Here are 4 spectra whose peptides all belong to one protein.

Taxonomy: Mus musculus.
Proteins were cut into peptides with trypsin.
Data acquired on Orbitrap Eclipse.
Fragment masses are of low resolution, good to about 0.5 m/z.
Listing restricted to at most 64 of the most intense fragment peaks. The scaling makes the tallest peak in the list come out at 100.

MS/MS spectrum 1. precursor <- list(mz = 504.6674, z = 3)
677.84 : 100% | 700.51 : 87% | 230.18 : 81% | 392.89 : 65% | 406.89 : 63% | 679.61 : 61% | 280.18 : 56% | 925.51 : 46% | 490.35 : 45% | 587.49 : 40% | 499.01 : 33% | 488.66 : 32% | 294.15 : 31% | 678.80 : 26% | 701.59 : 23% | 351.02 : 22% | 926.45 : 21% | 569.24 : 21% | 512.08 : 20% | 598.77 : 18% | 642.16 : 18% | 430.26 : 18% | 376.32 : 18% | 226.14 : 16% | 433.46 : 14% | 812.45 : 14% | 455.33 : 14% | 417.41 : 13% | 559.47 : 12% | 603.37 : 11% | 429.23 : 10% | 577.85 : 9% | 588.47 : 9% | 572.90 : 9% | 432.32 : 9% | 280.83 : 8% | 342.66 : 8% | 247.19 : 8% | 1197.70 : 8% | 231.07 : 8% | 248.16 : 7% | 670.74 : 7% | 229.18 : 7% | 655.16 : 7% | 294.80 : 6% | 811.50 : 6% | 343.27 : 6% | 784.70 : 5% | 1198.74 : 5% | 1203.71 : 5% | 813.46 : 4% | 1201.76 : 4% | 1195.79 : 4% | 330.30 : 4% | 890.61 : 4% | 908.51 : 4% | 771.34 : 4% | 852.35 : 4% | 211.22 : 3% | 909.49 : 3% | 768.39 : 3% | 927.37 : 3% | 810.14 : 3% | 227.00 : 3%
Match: [TMT6plex]-K[TMT6plex]PQPLNK[TMT6plex], 99%
Peaks accounted for:
677.84 : 100% = ? | 700.51 : 87% = y4 | 230.18 : 81% = ? | 392.89 : 65% = ? | 406.89 : 63% = b3^2+ | 679.61 : 61% = ? | 280.18 : 56% = ? | 925.51 : 46% = y6 | 490.35 : 45% = y2 | 587.49 : 40% = b1 | 499.01 : 33% = prec-H2O^3+ | 488.66 : 32% = ? | 294.15 : 31% = b1^2+ | 678.80 : 26% = ? | 701.59 : 23% = y4 isotope | 351.02 : 22% = y4^2+ | 926.45 : 21% = y6 isotope | 569.24 : 21% = b6^2+ | 512.08 : 20% = b5^2+ | 598.77 : 18% = ? | 642.16 : 18% = ? | 430.26 : 18% = ? | 376.32 : 18% = y1 | 226.14 : 16% = ? | 433.46 : 14% = ? | 812.45 : 14% = b3 | 455.33 : 14% = b4^2+ | 417.41 : 13% = ? | 559.47 : 12% = a1 | 603.37 : 11% = y3 | 429.23 : 10% = ? | 577.85 : 9% = ? | 588.47 : 9% = b1 isotope | 572.90 : 9% = ? | 432.32 : 9% = ? | 280.83 : 8% = ? | 342.66 : 8% = ? | 247.19 : 8% = ? | 1197.70 : 8% = ? | 231.07 : 8% = ? | 248.16 : 7% = ? | 670.74 : 7% = ? | 229.18 : 7% = ? | 655.16 : 7% = ? | 294.80 : 6% = ? | 811.50 : 6% = y5-NH3 | 343.27 : 6% = ? | 784.70 : 5% = a3 | 1198.74 : 5% = ? | 1203.71 : 5% = ? | 813.46 : 4% = b3 isotope | 1201.76 : 4% = ? | 1195.79 : 4% = ? | 330.30 : 4% = ? | 890.61 : 4% = ? | 908.51 : 4% = ? | 771.34 : 4% = ? | 852.35 : 4% = ? | 211.22 : 3% = ? | 909.49 : 3% = ? | 768.39 : 3% = ? | 927.37 : 3% = ? | 810.14 : 3% = ? | 227.00 : 3% = ?

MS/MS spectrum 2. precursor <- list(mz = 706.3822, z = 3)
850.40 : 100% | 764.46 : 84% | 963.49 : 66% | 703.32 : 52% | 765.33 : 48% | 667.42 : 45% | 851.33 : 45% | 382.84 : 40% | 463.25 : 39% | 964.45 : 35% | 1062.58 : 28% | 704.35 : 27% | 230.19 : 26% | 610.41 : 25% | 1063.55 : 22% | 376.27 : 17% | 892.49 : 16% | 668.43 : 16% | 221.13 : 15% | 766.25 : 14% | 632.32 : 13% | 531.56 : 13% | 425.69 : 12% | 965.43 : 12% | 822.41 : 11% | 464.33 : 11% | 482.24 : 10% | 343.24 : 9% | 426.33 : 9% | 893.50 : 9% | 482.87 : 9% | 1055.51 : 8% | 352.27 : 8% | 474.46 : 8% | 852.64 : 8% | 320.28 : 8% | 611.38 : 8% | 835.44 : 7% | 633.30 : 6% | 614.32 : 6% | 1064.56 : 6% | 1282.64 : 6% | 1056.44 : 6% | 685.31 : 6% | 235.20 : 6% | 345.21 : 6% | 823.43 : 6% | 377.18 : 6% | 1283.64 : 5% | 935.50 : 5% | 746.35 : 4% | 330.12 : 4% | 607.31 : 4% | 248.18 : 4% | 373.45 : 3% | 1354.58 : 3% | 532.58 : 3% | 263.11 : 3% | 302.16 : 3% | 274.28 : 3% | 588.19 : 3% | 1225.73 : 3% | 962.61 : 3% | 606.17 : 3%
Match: [TMT6plex]-DEGTAFLVYGAPGFSK[TMT6plex], 99%
Peaks accounted for:
850.40 : 100% = b6 | 764.46 : 84% = y5 | 963.49 : 66% = b7 | 703.32 : 52% = b5 | 765.33 : 48% = y5 isotope | 667.42 : 45% = y4 | 851.33 : 45% = b6 isotope | 382.84 : 40% = y5^2+ | 463.25 : 39% = y2 | 964.45 : 35% = b7 isotope | 1062.58 : 28% = b8 | 704.35 : 27% = b5 isotope | 230.19 : 26% = ? | 610.41 : 25% = y3 | 1063.55 : 22% = b8 isotope | 376.27 : 17% = y1 | 892.49 : 16% = y7 | 668.43 : 16% = y4 isotope | 221.13 : 15% = ? | 766.25 : 14% = ? | 632.32 : 13% = b4 | 531.56 : 13% = ? | 425.69 : 12% = b6^2+ | 965.43 : 12% = ? | 822.41 : 11% = y14^2+ or a6 | 464.33 : 11% = y2 isotope | 482.24 : 10% = b7^2+ | 343.24 : 9% = ? | 426.33 : 9% = ? | 893.50 : 9% = y7 isotope | 482.87 : 9% = ? | 1055.51 : 8% = y8 | 352.27 : 8% = b5^2+ | 474.46 : 8% = ? | 852.64 : 8% = ? | 320.28 : 8% = ? | 611.38 : 8% = y3 isotope | 835.44 : 7% = y6 | 633.30 : 6% = b4 isotope | 614.32 : 6% = b4-H2O | 1064.56 : 6% = ? | 1282.64 : 6% = b10 | 1056.44 : 6% = y8 isotope | 685.31 : 6% = b5-H2O | 235.20 : 6% = ? | 345.21 : 6% = b1 | 823.43 : 6% = ? | 377.18 : 6% = y1 isotope | 1283.64 : 5% = b10 isotope | 935.50 : 5% = a7 | 746.35 : 4% = ? | 330.12 : 4% = ? | 607.31 : 4% = ? | 248.18 : 4% = ? | 373.45 : 3% = ? | 1354.58 : 3% = ? | 532.58 : 3% = ? | 263.11 : 3% = ? | 302.16 : 3% = ? | 274.28 : 3% = ? | 588.19 : 3% = ? | 1225.73 : 3% = b9 | 962.61 : 3% = ? | 606.17 : 3% = ?

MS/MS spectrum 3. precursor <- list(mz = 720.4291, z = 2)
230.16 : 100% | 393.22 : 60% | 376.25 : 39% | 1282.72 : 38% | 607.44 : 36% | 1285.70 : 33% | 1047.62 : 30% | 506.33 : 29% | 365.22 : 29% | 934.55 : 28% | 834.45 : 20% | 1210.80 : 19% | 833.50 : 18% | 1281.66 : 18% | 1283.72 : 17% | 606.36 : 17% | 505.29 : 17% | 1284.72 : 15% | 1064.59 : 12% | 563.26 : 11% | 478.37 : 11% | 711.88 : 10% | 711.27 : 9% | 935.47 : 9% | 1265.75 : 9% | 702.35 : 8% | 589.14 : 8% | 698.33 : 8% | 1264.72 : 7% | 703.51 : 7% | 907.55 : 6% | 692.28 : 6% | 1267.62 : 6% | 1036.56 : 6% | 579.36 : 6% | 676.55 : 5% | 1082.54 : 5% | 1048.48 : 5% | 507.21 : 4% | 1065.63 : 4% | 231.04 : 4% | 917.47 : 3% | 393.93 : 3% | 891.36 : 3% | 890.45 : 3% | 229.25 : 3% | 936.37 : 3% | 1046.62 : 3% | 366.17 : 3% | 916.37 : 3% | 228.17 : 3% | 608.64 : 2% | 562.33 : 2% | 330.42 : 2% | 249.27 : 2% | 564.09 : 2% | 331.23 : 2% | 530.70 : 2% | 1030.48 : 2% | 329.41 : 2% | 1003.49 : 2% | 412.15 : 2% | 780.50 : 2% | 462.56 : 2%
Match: [TMT6plex]-YLTLNTEK[TMT6plex], 99%
Peaks accounted for:
230.16 : 100% = ? | 393.22 : 60% = b1 | 376.25 : 39% = y1 | 1282.72 : 38% = ? | 607.44 : 36% = b3 | 1285.70 : 33% = ? | 1047.62 : 30% = y7 | 506.33 : 29% = b2 | 365.22 : 29% = a1 | 934.55 : 28% = y6 | 834.45 : 20% = b5 | 1210.80 : 19% = ? | 833.50 : 18% = y5 | 1281.66 : 18% = ? | 1283.72 : 17% = ? | 606.36 : 17% = y3 | 505.29 : 17% = y2 | 1284.72 : 15% = ? | 1064.59 : 12% = b7 | 563.26 : 11% = ? | 478.37 : 11% = a2 | 711.88 : 10% = ? | 711.27 : 9% = prec-H2O^2+ | 935.47 : 9% = ? | 1265.75 : 9% = ? | 702.35 : 8% = y4-H2O or b4-H2O | 589.14 : 8% = ? | 698.33 : 8% = ? | 1264.72 : 7% = ? | 703.51 : 7% = ? | 907.55 : 6% = a6 | 692.28 : 6% = ? | 1267.62 : 6% = ? | 1036.56 : 6% = a7 | 579.36 : 6% = a3 | 676.55 : 5% = ? | 1082.54 : 5% = ? | 1048.48 : 5% = y7 isotope | 507.21 : 4% = b2 isotope | 1065.63 : 4% = b7 isotope | 231.04 : 4% = ? | 917.47 : 3% = ? | 393.93 : 3% = ? | 891.36 : 3% = ? | 890.45 : 3% = ? | 229.25 : 3% = ? | 936.37 : 3% = ? | 1046.62 : 3% = b7-H2O | 366.17 : 3% = ? | 916.37 : 3% = ? | 228.17 : 3% = ? | 608.64 : 2% = b3 isotope | 562.33 : 2% = ? | 330.42 : 2% = ? | 249.27 : 2% = ? | 564.09 : 2% = ? | 331.23 : 2% = ? | 530.70 : 2% = ? | 1030.48 : 2% = ? | 329.41 : 2% = ? | 1003.49 : 2% = ? | 412.15 : 2% = ? | 780.50 : 2% = ? | 462.56 : 2% = ?

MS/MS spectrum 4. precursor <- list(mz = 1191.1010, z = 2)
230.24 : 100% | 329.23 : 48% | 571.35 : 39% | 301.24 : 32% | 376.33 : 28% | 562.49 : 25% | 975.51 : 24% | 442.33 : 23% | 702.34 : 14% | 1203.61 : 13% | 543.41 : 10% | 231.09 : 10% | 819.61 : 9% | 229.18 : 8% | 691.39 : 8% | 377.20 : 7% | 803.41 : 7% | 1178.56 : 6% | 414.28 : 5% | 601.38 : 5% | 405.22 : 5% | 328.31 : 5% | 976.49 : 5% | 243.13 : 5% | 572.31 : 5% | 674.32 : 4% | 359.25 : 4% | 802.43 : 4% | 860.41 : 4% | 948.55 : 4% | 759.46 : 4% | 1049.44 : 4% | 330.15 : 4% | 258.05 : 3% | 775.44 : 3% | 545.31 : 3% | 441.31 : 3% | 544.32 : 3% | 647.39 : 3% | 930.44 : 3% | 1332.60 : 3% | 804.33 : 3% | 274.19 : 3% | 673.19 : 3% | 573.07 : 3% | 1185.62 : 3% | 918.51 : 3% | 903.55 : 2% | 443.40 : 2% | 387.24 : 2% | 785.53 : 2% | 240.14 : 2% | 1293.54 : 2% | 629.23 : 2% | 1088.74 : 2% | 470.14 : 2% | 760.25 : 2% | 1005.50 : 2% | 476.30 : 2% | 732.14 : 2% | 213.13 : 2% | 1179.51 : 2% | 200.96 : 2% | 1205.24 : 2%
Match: [TMT6plex]-VLEMTGDIDETEQEWK[TMT6plex], 99%
Peaks accounted for:
230.24 : 100% = ? | 329.23 : 48% = b1 | 571.35 : 39% = b3 | 301.24 : 32% = a1 | 376.33 : 28% = y1 | 562.49 : 25% = y2 | 975.51 : 24% = b7 | 442.33 : 23% = b2 | 702.34 : 14% = b4 | 1203.61 : 13% = b9 | 543.41 : 10% = a3 | 231.09 : 10% = ? | 819.61 : 9% = y4 | 229.18 : 8% = ? | 691.39 : 8% = y3 | 377.20 : 7% = y1 isotope | 803.41 : 7% = b5 | 1178.56 : 6% = y7 | 414.28 : 5% = a2 | 601.38 : 5% = ? | 405.22 : 5% = ? | 328.31 : 5% = ? | 976.49 : 5% = b7 isotope | 243.13 : 5% = ? | 572.31 : 5% = b3 isotope | 674.32 : 4% = ? | 359.25 : 4% = y1-NH3 | 802.43 : 4% = y4-NH3 | 860.41 : 4% = b6 | 948.55 : 4% = y5 | 759.46 : 4% = ? | 1049.44 : 4% = y6 | 330.15 : 4% = ? | 258.05 : 3% = ? | 775.44 : 3% = a5 | 545.31 : 3% = y2-NH3 | 441.31 : 3% = ? | 544.32 : 3% = ? | 647.39 : 3% = y8^2+ | 930.44 : 3% = y5-H2O | 1332.60 : 3% = b10 | 804.33 : 3% = b5 isotope | 274.19 : 3% = ? | 673.19 : 3% = ? | 573.07 : 3% = ? | 1185.62 : 3% = b9-H2O | 918.51 : 3% = ? | 903.55 : 2% = ? | 443.40 : 2% = b2 isotope | 387.24 : 2% = ? | 785.53 : 2% = b5-H2O | 240.14 : 2% = ? | 1293.54 : 2% = y8 | 629.23 : 2% = ? | 1088.74 : 2% = ? | 470.14 : 2% = ? | 760.25 : 2% = ? | 1005.50 : 2% = ? | 476.30 : 2% = ? | 732.14 : 2% = ? | 213.13 : 2% = ? | 1179.51 : 2% = y7 isotope | 200.96 : 2% = ? | 1205.24 : 2% = ?

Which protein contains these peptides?
Cholinesterase (Bche, Q03311).

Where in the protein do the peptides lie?
KPQPLNK (74-80), DEGTAFLVYGAPGFSK (353-368), YLTLNTEK (529-536), VLEMTGDIDETEQEWK (558-573).

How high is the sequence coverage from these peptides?
Residue count: 47 covered of 603 total (8%).